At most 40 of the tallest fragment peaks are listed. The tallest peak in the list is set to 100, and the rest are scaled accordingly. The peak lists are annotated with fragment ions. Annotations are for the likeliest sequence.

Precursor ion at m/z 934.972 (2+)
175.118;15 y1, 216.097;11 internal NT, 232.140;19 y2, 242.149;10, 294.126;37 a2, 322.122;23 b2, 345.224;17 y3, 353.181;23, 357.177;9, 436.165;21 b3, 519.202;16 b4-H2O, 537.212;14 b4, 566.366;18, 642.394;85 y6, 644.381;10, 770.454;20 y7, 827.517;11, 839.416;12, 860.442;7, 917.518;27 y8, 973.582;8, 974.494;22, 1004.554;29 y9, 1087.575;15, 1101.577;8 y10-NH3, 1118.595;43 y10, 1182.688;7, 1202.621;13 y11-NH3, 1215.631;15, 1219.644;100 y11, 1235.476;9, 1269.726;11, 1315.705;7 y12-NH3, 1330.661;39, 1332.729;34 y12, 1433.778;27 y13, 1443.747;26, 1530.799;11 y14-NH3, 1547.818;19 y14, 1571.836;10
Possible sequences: {"C(+71.04)FNTLTNSFQPSLLGR": "75%"}

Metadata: Sample source (organism): Homo sapiens. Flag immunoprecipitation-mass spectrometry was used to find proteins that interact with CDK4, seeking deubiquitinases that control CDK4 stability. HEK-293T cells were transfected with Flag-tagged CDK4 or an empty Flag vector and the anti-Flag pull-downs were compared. The sample: strain: HEK-293T; material: cells; genotype: Flag empty vector; treatment: anti-Flag immunoprecipitation; time: 48 h after transfection; extract: Flag M2-agarose pull-down, SDS-PAGE. The proteins underwent trypsin digestion. The peptide ions were fragmented by HCD; the mass spectrometer was Orbitrap Fusion Lumos.